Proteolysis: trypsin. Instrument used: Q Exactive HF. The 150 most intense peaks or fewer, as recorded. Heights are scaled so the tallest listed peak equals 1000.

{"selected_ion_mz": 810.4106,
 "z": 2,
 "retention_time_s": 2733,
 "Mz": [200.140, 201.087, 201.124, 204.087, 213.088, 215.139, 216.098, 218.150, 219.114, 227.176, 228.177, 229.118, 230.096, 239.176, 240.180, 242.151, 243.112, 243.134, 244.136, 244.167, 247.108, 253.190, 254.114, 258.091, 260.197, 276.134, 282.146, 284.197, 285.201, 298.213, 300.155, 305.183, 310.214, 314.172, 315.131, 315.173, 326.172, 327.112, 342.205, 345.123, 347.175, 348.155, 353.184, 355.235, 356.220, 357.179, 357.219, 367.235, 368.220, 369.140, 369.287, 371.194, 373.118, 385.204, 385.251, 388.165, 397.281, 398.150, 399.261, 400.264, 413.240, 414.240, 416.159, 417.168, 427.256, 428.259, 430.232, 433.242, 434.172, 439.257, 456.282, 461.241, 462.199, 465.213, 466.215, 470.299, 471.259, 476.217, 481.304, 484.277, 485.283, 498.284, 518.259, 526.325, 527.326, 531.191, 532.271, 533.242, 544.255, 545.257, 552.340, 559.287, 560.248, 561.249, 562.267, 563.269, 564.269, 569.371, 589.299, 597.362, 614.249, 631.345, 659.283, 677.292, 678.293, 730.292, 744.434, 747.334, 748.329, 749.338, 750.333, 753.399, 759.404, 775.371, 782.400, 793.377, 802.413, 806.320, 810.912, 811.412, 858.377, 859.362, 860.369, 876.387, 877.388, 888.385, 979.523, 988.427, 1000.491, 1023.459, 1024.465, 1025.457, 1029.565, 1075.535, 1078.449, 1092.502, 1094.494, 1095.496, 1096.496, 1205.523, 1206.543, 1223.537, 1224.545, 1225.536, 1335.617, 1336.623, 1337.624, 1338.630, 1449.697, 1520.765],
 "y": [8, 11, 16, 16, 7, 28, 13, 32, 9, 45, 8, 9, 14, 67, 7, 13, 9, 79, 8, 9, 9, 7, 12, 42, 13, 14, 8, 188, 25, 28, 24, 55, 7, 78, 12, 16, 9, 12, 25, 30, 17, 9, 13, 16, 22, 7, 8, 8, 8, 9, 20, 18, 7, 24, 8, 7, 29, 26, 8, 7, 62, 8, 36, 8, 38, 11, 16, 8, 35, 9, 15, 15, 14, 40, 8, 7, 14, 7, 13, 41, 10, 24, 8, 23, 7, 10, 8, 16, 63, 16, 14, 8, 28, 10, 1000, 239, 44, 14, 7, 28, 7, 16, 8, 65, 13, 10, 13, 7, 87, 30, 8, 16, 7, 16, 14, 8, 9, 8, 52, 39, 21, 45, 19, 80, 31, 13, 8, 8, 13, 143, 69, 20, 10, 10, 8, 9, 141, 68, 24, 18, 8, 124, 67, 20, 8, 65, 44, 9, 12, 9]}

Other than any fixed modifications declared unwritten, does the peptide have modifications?
Affirmative: carbamidomethylation on C12.

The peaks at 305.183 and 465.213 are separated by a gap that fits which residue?
Gap of 160.030 observed, consistent with residue mass 160.031 for cysteine (C) with carbamidomethylation.

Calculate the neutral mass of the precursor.
1618.807 Da. Working: subtract the proton mass 1.00728 from the m/z, then multiply by 2.

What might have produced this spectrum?
1) VAILEAFQADPC[Carbamidomethyl]SAK (near certain)

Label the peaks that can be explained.
200.140 = y2-H2O; 201.087 = int(EA); 201.124 = y2-NH3; 213.088 = int(DP); 215.139 = int(LE-CO); 218.150 = y2; 219.114 = int(AF); 227.176 = int(IL); 228.177 = int(IL) 13C; 230.096 = int(PC[Carbamidomethyl]-CO); 243.134 = int(LE); 244.136 = int(LE) 13C; 258.091 = int(PC[Carbamidomethyl]); 276.134 = int(FQ); 284.197 = b3; 285.201 = b3 13C; 298.213 = int(AIL); 305.183 = y3; 314.172 = int(LEA); 315.131 = int(QAD); 315.173 = int(LEA) 13C; 327.112 = int(PC[Carbamidomethyl]S-H2O); 345.123 = int(PC[Carbamidomethyl]S); 347.175 = int(AFQ); 348.155 = int(EAF); 356.220 = int(ILE); 369.287 = a4; 373.118 = int(DPC[Carbamidomethyl]); 397.281 = b4; 416.159 = int(PC[Carbamidomethyl]SA); 427.256 = int(AILE); 428.259 = int(AILE) 13C; 461.241 = int(LEAF); 462.199 = int(FQAD); 465.213 = y4; 466.215 = y4 13C; 476.217 = int(EAFQ); 526.325 = b5; 527.326 = b5 13C; 544.255 = y5-H2O; 545.257 = y5-H2O 13C; 562.267 = y5; 563.269 = y5 13C; 564.269 = y5 13C2; 569.371 = a6; 597.362 = b6; 659.283 = y6-H2O; 677.292 = y6; 678.293 = y6 13C; 744.434 = b7; 748.329 = y7; 749.338 = y7 13C; 858.377 = y8-H2O; 859.362 = y8-NH3; 860.369 = y8-NH3 13C; 876.387 = y8; 877.388 = y8 13C; 1023.459 = y9; 1024.465 = y9 13C; 1094.494 = y10; 1095.496 = y10 13C; 1096.496 = y10 13C2; 1205.523 = y11-H2O; 1223.537 = y11; 1224.545 = y11 13C; 1336.623 = y12; 1337.624 = y12 13C; 1338.630 = y12 13C2; 1449.697 = y13

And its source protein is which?
Apolipophorin isoform X1 (LOC113521068, A0A6J1X726), residues 501 to 515.

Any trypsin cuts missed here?
None.

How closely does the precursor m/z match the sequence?
Referenced to the computed m/z of 810.4085, the error is +2.6 ppm.

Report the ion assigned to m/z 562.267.
m/z 562.267 is assigned as y5, that is, the last 5 residues (PCSAK), charge 1+.